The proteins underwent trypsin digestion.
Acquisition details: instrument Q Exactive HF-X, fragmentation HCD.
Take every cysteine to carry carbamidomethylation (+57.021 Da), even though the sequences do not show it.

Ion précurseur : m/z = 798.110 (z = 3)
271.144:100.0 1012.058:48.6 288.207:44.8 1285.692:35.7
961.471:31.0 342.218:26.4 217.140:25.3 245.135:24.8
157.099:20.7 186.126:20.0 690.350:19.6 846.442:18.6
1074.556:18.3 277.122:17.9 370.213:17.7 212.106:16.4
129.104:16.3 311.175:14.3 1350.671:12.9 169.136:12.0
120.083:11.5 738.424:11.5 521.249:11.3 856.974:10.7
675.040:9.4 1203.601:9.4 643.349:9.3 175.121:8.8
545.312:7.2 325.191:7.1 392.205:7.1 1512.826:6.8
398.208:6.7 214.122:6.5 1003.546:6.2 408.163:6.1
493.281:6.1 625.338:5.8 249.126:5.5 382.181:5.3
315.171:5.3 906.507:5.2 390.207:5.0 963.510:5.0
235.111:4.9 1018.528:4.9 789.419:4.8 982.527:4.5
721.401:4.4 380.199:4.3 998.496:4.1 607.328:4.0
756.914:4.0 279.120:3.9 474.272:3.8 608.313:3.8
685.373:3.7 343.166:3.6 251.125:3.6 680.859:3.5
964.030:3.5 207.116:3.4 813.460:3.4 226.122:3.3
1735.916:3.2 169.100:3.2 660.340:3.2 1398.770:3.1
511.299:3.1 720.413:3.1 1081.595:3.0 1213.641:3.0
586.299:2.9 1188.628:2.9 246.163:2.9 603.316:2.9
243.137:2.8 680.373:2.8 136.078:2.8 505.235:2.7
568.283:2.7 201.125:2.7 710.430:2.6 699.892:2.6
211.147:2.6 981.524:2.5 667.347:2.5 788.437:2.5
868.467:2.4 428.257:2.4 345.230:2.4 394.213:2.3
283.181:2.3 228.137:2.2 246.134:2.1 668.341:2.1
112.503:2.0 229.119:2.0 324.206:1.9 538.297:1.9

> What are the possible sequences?
#1 GVNVPNVSINLPGITEKDAADIR	0.99

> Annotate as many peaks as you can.
129.10 is a(2) | 157.10 is b(2) | 175.12 is y(1) | 186.13 is int VN-CO | 201.13 is int SI | 211.15 is int LP | 212.11 is int PN | 214.12 is int VN | 228.14 is int IN | 229.12 is int DI | 271.14 is b(3) | 288.21 is y(2) | 311.18 is int NVP | 315.17 is int SIN | 325.19 is int NLP | 342.22 is a(4) | 370.21 is b(4) | 398.21 is int PNVS | 428.26 is int SINL | 474.27 is y(4) | 545.31 is y(5) | 625.34 is int PNVSIN | 643.35 is y(12)²⁺ | 660.34 is y(6) | 699.89 is y(13)²⁺ | 756.91 is y(14)²⁺ | 788.44 is y(7) | 813.46 is y(15)²⁺ | 856.97 is y(16)²⁺ | 906.51 is y(17)²⁺ | 1003.55 is y(19)-NH3²⁺ | 1012.06 is y(19)²⁺ | 1018.53 is y(9) | 1188.63 is y(11) | 1285.69 is y(12) | 1398.77 is y(13) | 1512.83 is y(14)
Apparently also in the isolation window: IMFEIDGVSEEVAR/2 at m/z 797.90, with 245.14 is b(2) | 345.23 is y(3) | 392.21 is b(3) | 521.25 is b(4) | 603.32 is y(5) | 690.35 is y(6) | 789.42 is y(7) | 846.44 is y(8) | 961.47 is y(9) | 1074.56 is y(10) | 1203.60 is y(11) | 1350.67 is y(12)